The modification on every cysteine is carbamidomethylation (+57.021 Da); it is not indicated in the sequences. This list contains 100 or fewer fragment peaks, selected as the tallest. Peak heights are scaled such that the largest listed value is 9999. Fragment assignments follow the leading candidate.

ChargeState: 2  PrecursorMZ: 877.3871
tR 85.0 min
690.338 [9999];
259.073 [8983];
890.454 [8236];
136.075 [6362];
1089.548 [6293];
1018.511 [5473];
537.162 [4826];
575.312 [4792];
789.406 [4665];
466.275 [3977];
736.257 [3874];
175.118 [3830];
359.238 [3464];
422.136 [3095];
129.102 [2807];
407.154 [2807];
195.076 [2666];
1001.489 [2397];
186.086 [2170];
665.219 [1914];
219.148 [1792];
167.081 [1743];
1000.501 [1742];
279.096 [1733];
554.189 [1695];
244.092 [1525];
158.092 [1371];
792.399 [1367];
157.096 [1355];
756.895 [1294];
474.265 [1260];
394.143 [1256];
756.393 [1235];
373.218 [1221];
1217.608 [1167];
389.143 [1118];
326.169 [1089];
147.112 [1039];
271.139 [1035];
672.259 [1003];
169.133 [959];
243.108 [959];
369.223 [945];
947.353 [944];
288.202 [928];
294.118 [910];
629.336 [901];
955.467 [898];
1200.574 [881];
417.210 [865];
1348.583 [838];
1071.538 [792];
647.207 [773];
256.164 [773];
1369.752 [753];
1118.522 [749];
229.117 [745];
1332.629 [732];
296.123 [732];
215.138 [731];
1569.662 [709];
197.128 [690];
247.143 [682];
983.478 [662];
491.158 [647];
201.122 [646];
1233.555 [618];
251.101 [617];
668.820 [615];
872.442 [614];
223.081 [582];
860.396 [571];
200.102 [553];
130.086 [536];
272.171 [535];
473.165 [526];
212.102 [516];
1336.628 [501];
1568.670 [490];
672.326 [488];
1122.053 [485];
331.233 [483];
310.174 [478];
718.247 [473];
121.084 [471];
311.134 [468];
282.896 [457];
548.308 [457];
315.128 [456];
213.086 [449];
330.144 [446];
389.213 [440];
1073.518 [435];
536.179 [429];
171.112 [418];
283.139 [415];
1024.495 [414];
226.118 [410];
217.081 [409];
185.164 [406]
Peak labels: 136.08 -> imm Y; 158.09 -> y1-NH3; 175.12 -> y1; 195.08 -> b2-CH4SO; 200.10 -> internal QA; 201.12 -> internal TV; 217.08 -> internal DT; 244.09 -> internal DQ; 251.10 -> internal YD-CO; 259.07 -> b2; 279.10 -> internal YD; 288.20 -> y2; 315.13 -> internal DQA; 359.24 -> y3; 394.14 -> a3; 407.15 -> internal YDQ; 422.14 -> b3; 473.17 -> b4-CH4SO; 474.27 -> y4; 537.16 -> b4; 554.19 -> internal M[+15.9949]YDQ; 575.31 -> y5; 647.21 -> b5-H2O; 665.22 -> b5; 672.26 -> b6-CH4SO; 672.33 -> y6-H2O; 690.34 -> y6; 718.25 -> b6-H2O; 736.26 -> b6; 789.41 -> y7; 872.44 -> y8-H2O; 890.45 -> y8; 947.35 -> b8-H2O; 1000.50 -> y9-H2O; 1001.49 -> y9-NH3; 1018.51 -> y9; 1071.54 -> y10-H2O; 1089.55 -> y10; 1200.57 -> y11-NH3; 1217.61 -> y11; 1332.63 -> y12
Top hit: [-17.0265]-QM[+15.9949]YDQAQTVDTDALR
Confidence in the match: 0.99
PTMs: cyclisation to pyroglutamate on the N-terminus and oxidation on M2; Calculated mass: 1752.7625 Da; Mass error: -1.6 ppm; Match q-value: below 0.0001; Neutral mass: 1752.760 Da; Order not fixed by the main ion series: Q1-M2

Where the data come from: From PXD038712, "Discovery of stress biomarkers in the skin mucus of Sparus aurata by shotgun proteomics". The biological material was derived from Sparus aurata. Sample details: material: skin mucus; treatment: hypoxia. The sample was digested using trypsin. Instrument for these spectra: Q Exactive.